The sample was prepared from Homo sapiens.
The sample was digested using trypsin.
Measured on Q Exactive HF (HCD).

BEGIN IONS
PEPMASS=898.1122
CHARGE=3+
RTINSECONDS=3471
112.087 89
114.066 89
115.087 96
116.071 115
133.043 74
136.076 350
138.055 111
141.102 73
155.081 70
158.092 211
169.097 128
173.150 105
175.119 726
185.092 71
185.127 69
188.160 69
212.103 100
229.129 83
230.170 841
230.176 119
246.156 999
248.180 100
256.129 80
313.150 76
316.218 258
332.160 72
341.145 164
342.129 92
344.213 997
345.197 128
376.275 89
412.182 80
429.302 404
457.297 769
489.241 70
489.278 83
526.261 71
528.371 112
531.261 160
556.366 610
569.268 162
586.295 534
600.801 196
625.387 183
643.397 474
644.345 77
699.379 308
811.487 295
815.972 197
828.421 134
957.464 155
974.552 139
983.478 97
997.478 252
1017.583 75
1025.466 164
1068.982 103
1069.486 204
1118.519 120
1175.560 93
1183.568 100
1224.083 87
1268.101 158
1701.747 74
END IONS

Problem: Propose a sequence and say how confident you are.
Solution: {"[TMT6plex]-NLVSPAYC[Carbamidomethyl]TQESREEIPGGEAR": 0.99}

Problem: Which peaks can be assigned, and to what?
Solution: 112.087 -> Imm-R-NH3 | 133.043 -> Imm-C(cam) | 136.076 -> Imm-Y | 141.102 -> int. PA-CO | 155.081 -> int. PG | 158.092 -> y1-NH3 | 169.097 -> int. PA | 175.119 -> y1 | 185.092 -> int. SP | 212.103 -> int. PGG | 229.129 -> y2-NH3 | 230.170 -> whole tag | 246.156 -> y2 | 256.129 -> int. SPA | 316.218 -> a1 | 332.160 -> int. PAY | 341.145 -> int. PGGE | 344.213 -> b1 | 412.182 -> int. PGGEA | 429.302 -> a2 | 457.297 -> b2 | 489.241 -> y5 | 528.371 -> a3 | 556.366 -> b3 | 569.268 -> y6-NH3 | 586.295 -> y6 | 600.801 -> y11 2+ | 625.387 -> b4-H2O | 643.397 -> b4 | 699.379 -> y7 | 811.487 -> b6 | 828.421 -> y8 | 957.464 -> y9 | 974.552 -> b7 | 997.478 -> b15 2+ | 1025.466 -> y18 2+ | 1068.982 -> y19 2+ | 1069.486 -> y19 2+ isotope | 1118.519 -> y20 2+ | 1183.568 -> y11-NH3 | 1224.083 -> b20 2+ | 1701.747 -> y15-NH3

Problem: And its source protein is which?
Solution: Gamma-taxilin (TXLNG, Q9NUQ3), residues 94 to 115.

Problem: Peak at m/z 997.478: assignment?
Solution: The ion b15 2+ gives the peak at m/z 997.478; it corresponds to the first 15 residues (NLVSPAYCTQESREE), charge 2+.

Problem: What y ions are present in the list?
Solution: y1, y2, y5, y6, y7, y8, y9, y11, y18, y19 and y20.

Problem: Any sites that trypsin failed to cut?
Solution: It contains 1, located after R13.